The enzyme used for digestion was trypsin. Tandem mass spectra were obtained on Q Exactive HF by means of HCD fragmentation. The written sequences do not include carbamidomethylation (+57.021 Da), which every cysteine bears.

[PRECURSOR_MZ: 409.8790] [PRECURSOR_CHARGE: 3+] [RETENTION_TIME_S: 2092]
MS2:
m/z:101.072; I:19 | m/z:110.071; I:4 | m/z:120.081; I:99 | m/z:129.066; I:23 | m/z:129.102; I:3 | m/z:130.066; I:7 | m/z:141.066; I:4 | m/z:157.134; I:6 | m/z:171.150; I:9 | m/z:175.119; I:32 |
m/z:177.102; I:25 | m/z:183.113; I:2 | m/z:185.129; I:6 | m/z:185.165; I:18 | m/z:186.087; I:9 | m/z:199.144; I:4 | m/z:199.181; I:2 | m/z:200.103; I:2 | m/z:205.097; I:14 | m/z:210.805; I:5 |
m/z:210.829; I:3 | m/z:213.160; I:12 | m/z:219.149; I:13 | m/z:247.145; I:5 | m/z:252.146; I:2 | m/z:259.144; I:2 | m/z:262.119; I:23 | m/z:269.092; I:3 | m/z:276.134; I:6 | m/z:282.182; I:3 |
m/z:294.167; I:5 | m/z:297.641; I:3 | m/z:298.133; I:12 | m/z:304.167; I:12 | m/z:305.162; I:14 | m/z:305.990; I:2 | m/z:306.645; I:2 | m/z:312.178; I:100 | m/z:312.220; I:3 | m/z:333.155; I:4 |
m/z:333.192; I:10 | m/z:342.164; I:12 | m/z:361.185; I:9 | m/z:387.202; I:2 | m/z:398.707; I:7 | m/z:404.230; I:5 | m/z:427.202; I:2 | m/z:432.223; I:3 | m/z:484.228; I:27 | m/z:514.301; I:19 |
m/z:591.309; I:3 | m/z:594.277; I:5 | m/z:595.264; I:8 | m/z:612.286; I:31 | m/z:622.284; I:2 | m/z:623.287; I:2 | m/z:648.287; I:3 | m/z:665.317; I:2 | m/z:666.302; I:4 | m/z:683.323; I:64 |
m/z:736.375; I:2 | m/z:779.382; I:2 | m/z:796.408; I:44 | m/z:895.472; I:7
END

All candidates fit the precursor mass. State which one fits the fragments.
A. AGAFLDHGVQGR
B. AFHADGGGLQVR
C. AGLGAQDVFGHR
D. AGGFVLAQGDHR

D. Matched b and y ion counts: 3 for A, 2 for B, 3 for C and 15 for D.

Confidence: very strong
Ions assigned:
* 101.07 = a2
* 110.07 = immonium H
* 120.08 = immonium F
* 129.07 = b2
* 157.13 = internal LA-CO
* 175.12 = y1
* 185.13 = internal LA
* 185.17 = internal VL-CO
* 186.09 = b3
* 200.10 = internal AQ
* 205.10 = y3-H2O^2
* 213.16 = internal VL
* 219.15 = internal FV-CO
* 247.15 = internal FV
* 262.12 = internal GGF
* 294.17 = y2-H2O
* 297.64 = y5-H2O^2
* 298.13 = y5-NH3^2
* 304.17 = internal GFV
* 305.16 = a4
* 306.65 = y5^2
* 312.18 = y2
* 333.16 = b4
* 342.16 = y6^2
* 361.19 = internal GGFV
* 398.71 = y7^2
* 404.23 = a5
* 427.20 = y3
* 432.22 = b5
* 484.23 = y4
* 594.28 = y5-H2O
* 595.26 = y5-NH3
* 612.29 = y5
* 665.32 = y6-H2O
* 666.30 = y6-NH3
* 683.32 = y6
* 779.38 = y7-NH3
* 796.41 = y7
* 895.47 = y8